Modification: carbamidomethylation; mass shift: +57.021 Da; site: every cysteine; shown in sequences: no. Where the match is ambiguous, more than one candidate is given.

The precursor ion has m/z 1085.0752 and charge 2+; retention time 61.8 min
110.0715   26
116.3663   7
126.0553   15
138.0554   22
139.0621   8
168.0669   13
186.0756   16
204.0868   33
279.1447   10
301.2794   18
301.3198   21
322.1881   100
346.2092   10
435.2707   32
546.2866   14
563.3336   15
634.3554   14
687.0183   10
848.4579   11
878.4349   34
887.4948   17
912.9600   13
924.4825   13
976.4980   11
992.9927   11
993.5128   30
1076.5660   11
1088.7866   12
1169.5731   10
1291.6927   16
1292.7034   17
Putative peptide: AIHIQAEN(deam)GPHLLVEAEQAK
P(correct): 0.98
Runners-up: none in contention
Modifications: deamidation on N8
Mass error: +6.1 ppm
Matched intensity: 60%
Bond coverage: 11 of 19
Protein match: Hyaluronan and proteoglycan link protein 1 (HAPLN1, P10915)
Position in protein: 29-48
Protein's organism: Homo sapiens
Observed mass: 2168.136 Da
Identified fragments:
m/z 110.0715: Imm-H
m/z 322.1881: b3
m/z 346.2092: y3
m/z 435.2707: b4
m/z 546.2866: y5
m/z 563.3336: b5
m/z 634.3554: b6
m/z 878.4349: b8
m/z 887.4948: y8
m/z 924.4825: y17++
m/z 976.4980: b18++
m/z 992.9927: y18++
m/z 1076.5660: precursor-NH3++
m/z 1169.5731: b11
m/z 1291.6927: y12
m/z 1292.7034: y12 isotope

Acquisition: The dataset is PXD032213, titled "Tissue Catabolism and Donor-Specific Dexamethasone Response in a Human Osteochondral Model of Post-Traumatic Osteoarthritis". Organism: Homo sapiens. The sample: material: articular cartilage; clinical group: normal (Collins grade 0-1); treatment: no treatment; time: 21 days culture; medium: low-glucose phenol red-free DMEM. Proteolytic enzyme: trypsin. Instrument: Q Exactive HF-X; fragmentation: HCD.